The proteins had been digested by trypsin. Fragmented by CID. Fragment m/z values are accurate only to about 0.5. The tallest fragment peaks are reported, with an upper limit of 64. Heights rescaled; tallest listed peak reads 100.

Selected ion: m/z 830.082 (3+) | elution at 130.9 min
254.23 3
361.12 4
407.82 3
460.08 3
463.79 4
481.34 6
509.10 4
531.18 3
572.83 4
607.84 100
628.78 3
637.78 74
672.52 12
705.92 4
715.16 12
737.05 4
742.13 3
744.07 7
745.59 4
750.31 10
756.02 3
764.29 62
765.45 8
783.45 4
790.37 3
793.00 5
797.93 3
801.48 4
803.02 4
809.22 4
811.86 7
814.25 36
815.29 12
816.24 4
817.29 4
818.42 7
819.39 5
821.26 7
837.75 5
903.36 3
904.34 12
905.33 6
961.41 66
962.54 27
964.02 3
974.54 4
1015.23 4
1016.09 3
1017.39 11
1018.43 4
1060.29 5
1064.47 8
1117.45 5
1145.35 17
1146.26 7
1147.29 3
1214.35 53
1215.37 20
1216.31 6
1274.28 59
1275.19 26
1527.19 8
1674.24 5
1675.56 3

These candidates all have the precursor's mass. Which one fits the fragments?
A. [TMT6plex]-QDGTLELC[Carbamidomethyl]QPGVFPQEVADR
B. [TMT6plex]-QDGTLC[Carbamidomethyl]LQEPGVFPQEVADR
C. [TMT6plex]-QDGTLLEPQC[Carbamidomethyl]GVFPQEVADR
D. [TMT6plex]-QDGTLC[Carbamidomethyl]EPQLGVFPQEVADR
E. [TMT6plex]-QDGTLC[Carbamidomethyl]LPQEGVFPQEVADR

Option: B; peptide: [TMT6plex]-QDGTLC[Carbamidomethyl]LQEPGVFPQEVADR.

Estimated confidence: very strong, 99%
Explained peaks: 361.12 [y3+]; 460.08 [y4+]; 814.25 [y7+]; 961.41 [y8+]; 1060.29 [y9+]; 1214.35 [y11+]; 607.84 [y11++]; 672.52 [y12++]; 793.00 [y14++]; 744.07 [b5+]; 904.34 [b6+]; 1017.39 [b7+]; 1145.35 [b8+]; 1274.28 [b9+]; 637.78 [b9++]; 715.16 [b11++]; 764.29 [b12++]; 837.75 [b13++]; 1064.47 [b17++]; 815.29 [y7+ isotope]; 905.33 [b6+ isotope]; 962.54 [y8+ isotope]; 1018.43 [b7+ isotope]; 1146.26 [b8+ isotope]; 1215.37 [y11+ isotope]; 1275.19 [b9+ isotope]